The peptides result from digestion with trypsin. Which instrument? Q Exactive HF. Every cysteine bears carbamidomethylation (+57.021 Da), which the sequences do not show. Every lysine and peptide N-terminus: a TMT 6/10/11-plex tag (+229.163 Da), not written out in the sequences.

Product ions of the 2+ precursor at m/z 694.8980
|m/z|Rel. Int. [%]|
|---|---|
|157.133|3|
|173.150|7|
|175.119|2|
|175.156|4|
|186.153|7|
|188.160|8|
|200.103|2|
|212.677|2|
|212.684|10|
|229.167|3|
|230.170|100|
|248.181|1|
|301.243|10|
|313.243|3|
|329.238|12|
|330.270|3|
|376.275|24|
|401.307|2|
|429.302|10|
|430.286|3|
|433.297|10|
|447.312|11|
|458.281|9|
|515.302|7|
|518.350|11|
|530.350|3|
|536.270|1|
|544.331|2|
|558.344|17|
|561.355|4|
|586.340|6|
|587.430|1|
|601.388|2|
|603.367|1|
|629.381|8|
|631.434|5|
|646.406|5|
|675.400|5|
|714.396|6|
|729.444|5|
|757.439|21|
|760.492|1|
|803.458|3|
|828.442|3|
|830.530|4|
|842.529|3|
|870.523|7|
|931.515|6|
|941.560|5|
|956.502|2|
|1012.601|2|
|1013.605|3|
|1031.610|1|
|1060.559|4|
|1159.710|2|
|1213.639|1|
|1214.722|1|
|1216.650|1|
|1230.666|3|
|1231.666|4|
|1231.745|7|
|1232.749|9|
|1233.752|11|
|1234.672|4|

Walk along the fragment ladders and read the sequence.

The neutral mass is 1387.781 Da for the 2+ precursor at m/z 694.8980.

y ladder as read from the C-terminus, with water plus a proton (19.018) as the base:
y1 376.275: +357.257 = K(+229.16)
y2 433.297: +57.022 = G
y3 561.355: +128.058 = Q
y4 675.400: +114.045 = N
y5 803.458: +128.058 = Q
y? 931.515: +128.057 = maybe Q, or A + G; order not shown
y? 1060.559: +129.044 = E
How far from the last y ion to MH+? 328.23 = V with the terminal +229.16

Reading the b ions from the N-terminus, with a proton (1.007) as the start:
b1 329.238: +328.231 = V with the terminal +229.16
b2 458.281: +129.043 = E
b3 515.302: +57.021 = G
b4 586.340: +71.038 = A
b5 714.396: +128.056 = Q
b6 828.442: +114.046 = N
b7 956.502: +128.060 = Q
MH+ minus water minus the last b ion: 414.28 = maybe G + K(+229.16); order not shown

The peptide in the match is VEGAQNQGK, at 1387.783 Da by calculation.

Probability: 0.99
Annotated peaks: 230.170 intact tag | 301.243 a1 | 329.238 b1 | 376.275 y1 | 430.286 a2 | 433.297 y2 | 458.281 b2 | 515.302 b3 | 544.331 y3-NH3 | 558.344 a4 | 561.355 y3 | 586.340 b4 | 675.400 y4 | 714.396 b5 | 803.458 y5 | 828.442 b6 | 931.515 y7 | 956.502 b7 | 1060.559 y8